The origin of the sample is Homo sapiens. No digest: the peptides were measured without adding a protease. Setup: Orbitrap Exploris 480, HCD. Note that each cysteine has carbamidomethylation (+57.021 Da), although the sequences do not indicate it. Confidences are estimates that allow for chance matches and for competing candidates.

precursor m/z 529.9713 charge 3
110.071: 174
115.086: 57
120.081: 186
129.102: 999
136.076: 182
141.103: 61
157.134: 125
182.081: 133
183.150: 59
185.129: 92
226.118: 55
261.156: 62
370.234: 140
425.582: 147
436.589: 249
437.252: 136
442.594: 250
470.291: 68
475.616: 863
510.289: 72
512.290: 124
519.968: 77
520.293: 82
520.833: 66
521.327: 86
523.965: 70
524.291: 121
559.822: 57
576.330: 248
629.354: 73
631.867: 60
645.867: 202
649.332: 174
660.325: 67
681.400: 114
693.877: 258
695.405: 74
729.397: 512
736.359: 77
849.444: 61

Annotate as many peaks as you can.
136.08	Imm-Y
157.13	a(2)
182.08	y(1)
185.13	b(2)
370.23	b(6)++
425.58	y(10)+++
437.25	y(3)
470.29	b(8)++
523.97	precursor-H2O+++
524.29	precursor-NH3+++
559.82	y(9)++
576.33	b(10)++
629.35	y(10)-NH3++
645.87	b(11)-NH3++
649.33	y(5)
693.88	y(11)-NH3++
695.41	b(12)-NH3++
729.40	y(12)-NH3++
736.36	y(6)
849.44	y(7)

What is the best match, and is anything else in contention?
1. LAERLRISPDRVY | firm